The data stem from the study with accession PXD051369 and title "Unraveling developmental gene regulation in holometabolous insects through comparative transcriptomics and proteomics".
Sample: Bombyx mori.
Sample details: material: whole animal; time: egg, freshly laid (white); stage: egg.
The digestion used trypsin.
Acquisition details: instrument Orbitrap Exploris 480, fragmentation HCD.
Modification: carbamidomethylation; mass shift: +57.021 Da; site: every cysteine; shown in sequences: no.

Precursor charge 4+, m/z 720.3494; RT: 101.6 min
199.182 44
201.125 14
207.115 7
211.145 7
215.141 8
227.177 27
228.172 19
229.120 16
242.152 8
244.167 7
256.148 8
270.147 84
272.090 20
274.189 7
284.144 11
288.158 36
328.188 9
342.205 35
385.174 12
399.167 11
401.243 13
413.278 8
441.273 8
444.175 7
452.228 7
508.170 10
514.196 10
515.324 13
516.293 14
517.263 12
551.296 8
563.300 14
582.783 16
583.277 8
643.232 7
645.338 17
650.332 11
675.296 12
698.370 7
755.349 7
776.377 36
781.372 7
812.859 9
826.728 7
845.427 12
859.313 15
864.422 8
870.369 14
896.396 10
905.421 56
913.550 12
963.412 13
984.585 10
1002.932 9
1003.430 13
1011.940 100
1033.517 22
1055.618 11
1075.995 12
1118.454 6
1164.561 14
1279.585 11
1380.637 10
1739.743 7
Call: SSILLDVKPWDDETDMKEMENQVR [firm, 99%]
Molecular formula: C122H196N32O44S2; Precursor mass error: +5.6 ppm; Matched intensity: 74%; Cleavages seen: 17 of 23; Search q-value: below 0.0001; From protein: Elongation factor 1-beta' (P29522); Location: 137-160; Taxon: Bombyx mori; Precursor neutral mass: 2877.368 Da
Ions assigned:
199.182,internal IL-CO
201.125,internal SI
227.177,internal IL
228.172,internal VK
229.120,internal LD
256.148,internal PW-CO
270.147,b_3-H2O
274.189,y_2
284.144,internal PW
288.158,b_3
328.188,internal LDV
342.205,internal LLD
399.167,internal PWD
401.243,b_4
441.273,internal LLDV
514.196,internal PWDD
516.293,y_4
517.263,y_8^2
582.783,y_9^2
645.338,y_5
755.349,y_12^2
776.377,y_6
812.859,y_13^2
826.728,y_20^3
864.422,y_21^3
870.369,y_14^2
905.421,y_7
963.412,y_15^2
1002.932,y_16-H2O^2
1003.430,y_16-NH3^2
1011.940,y_16^2
1033.517,y_8
1075.995,y_17^2
1164.561,y_9
1279.585,y_10
1380.637,y_11
1739.743,y_14